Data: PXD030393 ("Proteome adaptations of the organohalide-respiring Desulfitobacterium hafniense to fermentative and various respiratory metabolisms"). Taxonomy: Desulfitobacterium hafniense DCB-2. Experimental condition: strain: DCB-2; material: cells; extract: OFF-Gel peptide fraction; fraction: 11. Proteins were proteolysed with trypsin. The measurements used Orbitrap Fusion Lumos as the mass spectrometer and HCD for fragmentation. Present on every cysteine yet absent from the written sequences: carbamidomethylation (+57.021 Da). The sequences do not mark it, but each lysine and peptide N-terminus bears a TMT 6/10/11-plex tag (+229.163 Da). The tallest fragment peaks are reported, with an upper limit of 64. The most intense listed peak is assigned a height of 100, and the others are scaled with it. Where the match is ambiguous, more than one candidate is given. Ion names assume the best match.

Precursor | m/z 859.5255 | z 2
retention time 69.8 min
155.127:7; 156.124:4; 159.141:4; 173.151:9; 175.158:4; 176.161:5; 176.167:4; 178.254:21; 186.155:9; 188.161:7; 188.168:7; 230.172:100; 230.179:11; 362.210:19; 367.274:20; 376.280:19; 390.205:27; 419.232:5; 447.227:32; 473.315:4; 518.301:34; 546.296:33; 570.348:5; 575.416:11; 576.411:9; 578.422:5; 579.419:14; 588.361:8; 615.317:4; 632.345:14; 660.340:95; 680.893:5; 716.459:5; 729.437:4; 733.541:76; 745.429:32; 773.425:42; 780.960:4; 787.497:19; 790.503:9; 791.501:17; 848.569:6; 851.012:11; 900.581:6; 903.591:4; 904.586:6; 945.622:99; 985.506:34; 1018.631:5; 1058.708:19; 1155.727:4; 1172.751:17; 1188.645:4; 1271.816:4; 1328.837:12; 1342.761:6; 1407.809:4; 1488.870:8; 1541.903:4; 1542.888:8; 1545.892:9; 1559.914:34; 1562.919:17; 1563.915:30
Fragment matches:
  376.280 y1
  733.541 y2
  848.569 y3
  945.622 y4
  473.315 y4 2+
  1058.708 y5
  1172.751 y6
  1271.816 y7
  1328.837 y8
  390.205 b1
  447.227 b2
  546.296 b3
  660.340 b4
  773.425 b5
  985.506 b7
  1342.761 b8
  1155.727 y6-NH3
  362.210 a1
  419.232 a2
  518.301 a3
  632.345 a4
  745.429 a5
  851.012 precursor-NH3 2+
  570.348 int PDK
  230.172 intact tag
ID: CGVNLPDKK
Confidence in the match: 99%
Calculated mass: 1717.0165 Da; Precursor error: +11.6 ppm; Matched intensity: 67%; From protein: Large ribosomal subunit protein uL24 (rplX, Q250M1); Position in protein: 104-112